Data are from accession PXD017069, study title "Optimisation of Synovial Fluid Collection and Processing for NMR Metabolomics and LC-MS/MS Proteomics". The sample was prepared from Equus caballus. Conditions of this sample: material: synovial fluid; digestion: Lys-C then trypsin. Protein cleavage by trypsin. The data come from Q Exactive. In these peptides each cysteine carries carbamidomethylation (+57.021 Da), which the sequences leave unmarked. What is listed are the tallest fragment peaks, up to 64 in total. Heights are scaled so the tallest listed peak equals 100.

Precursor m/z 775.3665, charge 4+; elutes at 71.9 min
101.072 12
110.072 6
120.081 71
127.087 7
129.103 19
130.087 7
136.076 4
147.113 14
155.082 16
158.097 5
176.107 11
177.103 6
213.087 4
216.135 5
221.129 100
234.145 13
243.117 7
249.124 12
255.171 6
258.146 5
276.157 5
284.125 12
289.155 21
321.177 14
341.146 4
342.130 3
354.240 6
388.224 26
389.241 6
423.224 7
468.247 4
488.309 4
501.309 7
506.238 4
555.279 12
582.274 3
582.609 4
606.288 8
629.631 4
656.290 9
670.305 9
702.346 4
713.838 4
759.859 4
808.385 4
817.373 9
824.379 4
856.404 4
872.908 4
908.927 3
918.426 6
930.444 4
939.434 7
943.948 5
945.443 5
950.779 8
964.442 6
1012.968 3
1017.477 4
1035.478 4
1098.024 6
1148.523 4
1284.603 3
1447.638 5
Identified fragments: 221.129: a2; 120.081: immonium F; 129.103: y1-H2O; 155.082: internal PG; 321.177: y3; 147.113: y1; 234.145: y2; 555.279: y5; 249.124: b2; 284.125: internal PGE; 817.373: y7; 670.305: y6; 950.779: y26^3+; 127.087: internal PG-CO; 939.434: y16^2+; 130.087: y1-NH3; 110.072: immonium H; 918.426: y25^3+; 1098.024: y19^2+; 964.442: y8; 1447.638: y13; 258.146: internal GSL; 216.135: y2-H2O; 1035.478: y9; 808.385: y21^3+; 856.404: y23^3+; 468.247: y4; 1017.477: y9-H2O; 341.146: internal PGEG; 213.087: internal PD; 1012.968: y17^2+; 342.130: internal PDE
Leading candidate: TFPGEGSLDGLFHRHPDEAAFFDSFSSK
Match probability: 0.99
Molecular formula: C141H196N36O44 | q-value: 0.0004 | Order not shown by the fragments: T1-F2, G4-E5, G6-S7, L8-D9, G10-L11, H13-H15, P16-A19